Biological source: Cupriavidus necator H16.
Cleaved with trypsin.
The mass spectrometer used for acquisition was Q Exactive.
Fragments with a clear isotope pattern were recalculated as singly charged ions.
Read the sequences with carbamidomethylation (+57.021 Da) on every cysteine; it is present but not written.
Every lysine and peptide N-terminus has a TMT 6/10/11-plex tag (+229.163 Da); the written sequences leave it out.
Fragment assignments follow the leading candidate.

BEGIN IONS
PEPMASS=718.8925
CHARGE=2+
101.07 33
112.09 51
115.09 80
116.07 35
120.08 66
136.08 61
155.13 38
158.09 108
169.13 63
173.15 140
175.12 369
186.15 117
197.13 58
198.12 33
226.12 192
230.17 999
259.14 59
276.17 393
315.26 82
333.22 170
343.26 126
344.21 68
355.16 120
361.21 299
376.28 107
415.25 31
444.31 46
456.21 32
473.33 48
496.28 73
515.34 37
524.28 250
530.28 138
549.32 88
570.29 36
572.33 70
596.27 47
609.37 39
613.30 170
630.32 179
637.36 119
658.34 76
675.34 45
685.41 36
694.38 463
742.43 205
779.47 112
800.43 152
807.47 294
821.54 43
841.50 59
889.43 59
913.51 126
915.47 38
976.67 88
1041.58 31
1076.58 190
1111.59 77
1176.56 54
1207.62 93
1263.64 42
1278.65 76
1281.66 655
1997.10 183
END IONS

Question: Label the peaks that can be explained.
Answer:
y1	175.12
y2	276.17
y5	630.32
y7	800.43
y8	913.51
y9	1076.58
b1	361.21
b2	524.28
b3	637.36
b4	694.38
b5	807.47
y1-17	158.09
y2-17	259.14
y5-17	613.30
y9-17^2	530.28
a1	333.22
a2	496.28
a3	609.37
a5	779.47
int. PQ-28	198.12
int. PQ	226.12
int. PQE	355.16
int. PQET	456.21
imm Q	101.07
imm R-17	112.09
imm Y	136.08
whole tag	230.17

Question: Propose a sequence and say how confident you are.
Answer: MYIGIPQETR
Posterior probability: 99%
Alternative assignments: n/a